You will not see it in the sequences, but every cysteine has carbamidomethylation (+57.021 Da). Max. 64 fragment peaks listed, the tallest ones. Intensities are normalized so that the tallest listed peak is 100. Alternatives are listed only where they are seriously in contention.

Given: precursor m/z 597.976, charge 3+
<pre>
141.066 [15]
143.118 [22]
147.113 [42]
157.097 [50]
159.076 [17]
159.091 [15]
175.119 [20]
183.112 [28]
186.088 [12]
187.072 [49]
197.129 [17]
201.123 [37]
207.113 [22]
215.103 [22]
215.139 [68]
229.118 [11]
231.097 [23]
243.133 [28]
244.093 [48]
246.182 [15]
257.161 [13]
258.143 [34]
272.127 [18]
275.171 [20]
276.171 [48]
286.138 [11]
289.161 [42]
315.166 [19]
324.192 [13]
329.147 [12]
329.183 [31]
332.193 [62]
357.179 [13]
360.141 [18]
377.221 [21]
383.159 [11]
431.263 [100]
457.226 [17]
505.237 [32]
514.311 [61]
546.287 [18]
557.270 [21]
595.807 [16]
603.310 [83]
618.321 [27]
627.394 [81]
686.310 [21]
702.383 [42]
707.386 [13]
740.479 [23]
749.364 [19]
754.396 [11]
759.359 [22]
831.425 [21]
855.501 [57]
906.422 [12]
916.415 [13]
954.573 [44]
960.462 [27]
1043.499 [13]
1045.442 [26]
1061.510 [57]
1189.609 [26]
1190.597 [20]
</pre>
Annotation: 147.113 y_1+, 275.171 y_2+, 332.193 y_3+, 431.263 y_4+, 546.287 y_5+, 702.383 y_7+, 831.425 y_8+, 960.462 y_9+, 1061.510 y_10+, 157.097 b_2+, 286.138 b_3+, 603.310 b_6+, 1189.609 b_11+, 257.161 y_2-H2O+, 315.166 y_3-NH3+, 1043.499 y_10-H2O+, 258.143 a_3+, 244.093 int(GEG), 329.147 int(GDVG), 357.179 int(GEGI), 360.141 int(TEE), 377.221 int(FKT)
Proposed sequence: VGEGIFKTEEVGDVGQK
How sure: 0.99
Mods: none | Elemental formula: C78H126N20O28 | Backbone bonds with an ion: 13 of 16 | Protein: Adenylosuccinate synthetase (MMYC01_203064, A0A175W7W3) | Protein positions: 266-282 | Taxon: Madurella mycetomatis | Neutral mass: 1790.906 Da | Order taken from the database: V1-G2, G4-F6
Further peaks fit a co-eluting peptide: EIVDILGGRPK [z=2] - 243.133 b_2+, 457.226 b_4+, 514.311 y_5+, 627.394 y_6+, 740.479 y_7+, 855.501 y_8+, 954.573 y_9+

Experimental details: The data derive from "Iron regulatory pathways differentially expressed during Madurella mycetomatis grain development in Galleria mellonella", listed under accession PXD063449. Material from Madurella mycetomatis was analysed. Experimental condition: strain: MM55; material: mycelia; treatment: iron limitation; time: 7 days; medium: iron-deplete yeast nitrogen base with glucose and glutamine, pH 6.5; extract: SDS lysate, FASP tryptic digest. Protein digestion was performed with trypsin. Instrument: Q Exactive (fragmentation by HCD).